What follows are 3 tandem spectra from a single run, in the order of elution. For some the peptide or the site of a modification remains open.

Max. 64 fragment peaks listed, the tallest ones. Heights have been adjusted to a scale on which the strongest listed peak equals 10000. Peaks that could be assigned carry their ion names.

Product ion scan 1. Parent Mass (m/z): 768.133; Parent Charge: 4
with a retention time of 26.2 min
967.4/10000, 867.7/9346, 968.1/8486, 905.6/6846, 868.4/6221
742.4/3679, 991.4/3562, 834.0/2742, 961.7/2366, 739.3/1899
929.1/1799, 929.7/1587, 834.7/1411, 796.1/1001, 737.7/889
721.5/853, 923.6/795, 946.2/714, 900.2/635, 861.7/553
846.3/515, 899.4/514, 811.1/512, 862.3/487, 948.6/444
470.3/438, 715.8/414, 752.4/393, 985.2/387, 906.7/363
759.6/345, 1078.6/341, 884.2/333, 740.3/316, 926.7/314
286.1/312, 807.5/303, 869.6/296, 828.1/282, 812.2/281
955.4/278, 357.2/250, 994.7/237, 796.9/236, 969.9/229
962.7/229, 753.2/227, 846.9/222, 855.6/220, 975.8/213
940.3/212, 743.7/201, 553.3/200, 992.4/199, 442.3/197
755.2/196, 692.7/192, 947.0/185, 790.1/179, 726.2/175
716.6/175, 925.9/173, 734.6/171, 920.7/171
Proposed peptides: unassigned

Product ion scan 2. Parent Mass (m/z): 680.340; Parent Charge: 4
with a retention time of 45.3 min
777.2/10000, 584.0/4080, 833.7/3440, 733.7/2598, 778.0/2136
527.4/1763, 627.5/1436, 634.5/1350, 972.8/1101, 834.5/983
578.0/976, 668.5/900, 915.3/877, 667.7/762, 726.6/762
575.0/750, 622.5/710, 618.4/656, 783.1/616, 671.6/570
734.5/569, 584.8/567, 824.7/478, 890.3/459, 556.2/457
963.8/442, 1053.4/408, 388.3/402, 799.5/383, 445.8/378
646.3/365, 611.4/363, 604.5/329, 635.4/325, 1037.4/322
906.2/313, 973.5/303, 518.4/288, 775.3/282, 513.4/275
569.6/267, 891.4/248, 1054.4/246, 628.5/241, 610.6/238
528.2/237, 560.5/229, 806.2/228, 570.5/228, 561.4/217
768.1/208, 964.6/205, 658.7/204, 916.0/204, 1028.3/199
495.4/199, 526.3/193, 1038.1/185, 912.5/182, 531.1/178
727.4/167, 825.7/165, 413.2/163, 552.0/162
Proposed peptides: no reliable match

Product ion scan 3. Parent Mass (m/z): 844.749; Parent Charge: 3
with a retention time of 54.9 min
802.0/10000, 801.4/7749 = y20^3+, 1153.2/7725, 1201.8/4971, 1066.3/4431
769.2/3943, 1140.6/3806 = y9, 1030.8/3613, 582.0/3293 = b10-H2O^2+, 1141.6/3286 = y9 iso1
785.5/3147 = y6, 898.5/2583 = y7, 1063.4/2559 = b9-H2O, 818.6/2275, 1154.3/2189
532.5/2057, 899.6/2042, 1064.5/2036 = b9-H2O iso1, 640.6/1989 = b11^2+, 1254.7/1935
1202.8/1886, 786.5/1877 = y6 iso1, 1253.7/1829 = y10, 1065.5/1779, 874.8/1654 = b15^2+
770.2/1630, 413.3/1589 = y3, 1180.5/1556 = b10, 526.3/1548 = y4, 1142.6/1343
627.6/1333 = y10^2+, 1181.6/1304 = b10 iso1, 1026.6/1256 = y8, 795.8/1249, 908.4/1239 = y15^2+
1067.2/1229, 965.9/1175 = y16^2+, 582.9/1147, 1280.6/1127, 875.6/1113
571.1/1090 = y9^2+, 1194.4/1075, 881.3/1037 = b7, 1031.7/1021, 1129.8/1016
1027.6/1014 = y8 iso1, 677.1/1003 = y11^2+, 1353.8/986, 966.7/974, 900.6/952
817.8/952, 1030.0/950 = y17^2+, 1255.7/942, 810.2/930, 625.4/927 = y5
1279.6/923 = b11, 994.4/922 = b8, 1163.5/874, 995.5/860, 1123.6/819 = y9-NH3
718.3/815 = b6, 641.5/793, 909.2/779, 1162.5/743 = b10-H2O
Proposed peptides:
#1 MPC(+71.04)AEDYLSVVLNQLC(+57.02)VLHEK [likely, 70%]

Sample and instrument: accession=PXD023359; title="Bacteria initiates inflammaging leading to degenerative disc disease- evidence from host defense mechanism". The material is from Homo sapiens. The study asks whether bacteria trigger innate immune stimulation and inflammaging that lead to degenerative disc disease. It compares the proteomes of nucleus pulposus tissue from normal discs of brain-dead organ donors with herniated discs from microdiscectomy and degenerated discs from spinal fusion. Recorded for this sample: clinical group: degenerated disc. The proteins underwent trypsin digestion. The mass spectrometer used was LTQ Orbitrap Velos, with CID as the fragmentation method. Low-resolution MS/MS; allow 0.5 m/z on fragment masses.